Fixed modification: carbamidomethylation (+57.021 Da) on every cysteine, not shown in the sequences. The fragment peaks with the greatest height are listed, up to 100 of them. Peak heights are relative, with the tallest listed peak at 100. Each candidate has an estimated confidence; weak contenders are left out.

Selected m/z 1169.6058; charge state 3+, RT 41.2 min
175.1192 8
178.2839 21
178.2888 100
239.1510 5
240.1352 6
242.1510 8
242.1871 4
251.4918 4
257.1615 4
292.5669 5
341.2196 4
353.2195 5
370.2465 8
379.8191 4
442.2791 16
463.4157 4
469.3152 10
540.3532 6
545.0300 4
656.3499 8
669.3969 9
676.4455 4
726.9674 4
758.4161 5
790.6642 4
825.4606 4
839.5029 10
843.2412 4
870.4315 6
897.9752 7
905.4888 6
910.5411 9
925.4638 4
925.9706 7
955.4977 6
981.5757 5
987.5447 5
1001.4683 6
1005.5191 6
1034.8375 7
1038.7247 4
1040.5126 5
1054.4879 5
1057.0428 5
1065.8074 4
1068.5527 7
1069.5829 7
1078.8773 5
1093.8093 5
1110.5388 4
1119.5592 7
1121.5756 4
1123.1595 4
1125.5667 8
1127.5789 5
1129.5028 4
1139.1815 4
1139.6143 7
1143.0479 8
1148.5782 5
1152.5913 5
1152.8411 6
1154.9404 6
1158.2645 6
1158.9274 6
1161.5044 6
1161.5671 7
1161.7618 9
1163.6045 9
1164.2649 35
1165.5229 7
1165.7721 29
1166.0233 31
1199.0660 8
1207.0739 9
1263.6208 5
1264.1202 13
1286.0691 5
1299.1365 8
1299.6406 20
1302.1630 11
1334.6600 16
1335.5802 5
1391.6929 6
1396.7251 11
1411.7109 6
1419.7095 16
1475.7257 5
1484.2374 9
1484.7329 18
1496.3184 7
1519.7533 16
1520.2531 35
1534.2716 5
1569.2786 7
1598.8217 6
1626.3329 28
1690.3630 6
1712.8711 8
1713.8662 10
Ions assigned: 1520.2531 [y29++ 13C] | 1299.6406 [y24++ 13C] | 1484.7329 [y28++ 13C] | 1519.7533 [y29++] | 1419.7095 [y27++] | 1334.6600 [y25++] | 442.2791 [y4] | 1264.1202 [y23++ 13C] | 1396.7251 [y13] | 839.5029 [b8] | 1713.8662 [y16 13C] | 469.3152 [b4] | 669.3969 [b6] | 1207.0739 [y22++] | 1484.2374 [y28++] | 910.5411 [b9] | 1163.6045 [parent-H2O+++] | 1143.0479 [y21++] | 175.1192 [y1] | 1299.1365 [y24++] | 242.1510 [int(GIA)] | 370.2465 [b3] | 1712.8711 [y16] | 1569.2786 [y30++] | 925.9706 [y17++ 13C] | 1068.5527 [y9] | 897.9752 [b17++] | 1005.5191 [b19++] | 540.3532 [b5] | 905.4888 [y8] | 1598.8217 [y15] | 240.1352 [b2-NH3] | 1263.6208 [y23++] | 981.5757 [b10] | 353.2195 [b3-NH3] | 1475.7257 [y28-NH3++] | 239.1510 [b2-H2O] | 758.4161 [y7] | 257.1615 [b2] | 925.4638 [y17++] | 341.2196 [int(QLV)]
Best match: KQLVAEGIAAIQCGAFHNTTGGLTYFNTTPLGR [confident]
Monoisotopic mass: 3505.7776 Da | Precursor error: +5.1 ppm | Explained intensity: 42% | Species: Escherichia coli | Measured neutral mass: 3505.796 Da | Stretches of unproven order: K1-Q2, G7-I8, C13-F16, G21-T24, N27-T29, P30-G32

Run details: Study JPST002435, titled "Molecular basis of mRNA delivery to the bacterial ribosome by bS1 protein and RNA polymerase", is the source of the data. The analysed material came from Escherichia coli. Digestion: trypsin. Instrument and fragmentation method: Orbitrap Fusion Lumos, HCD.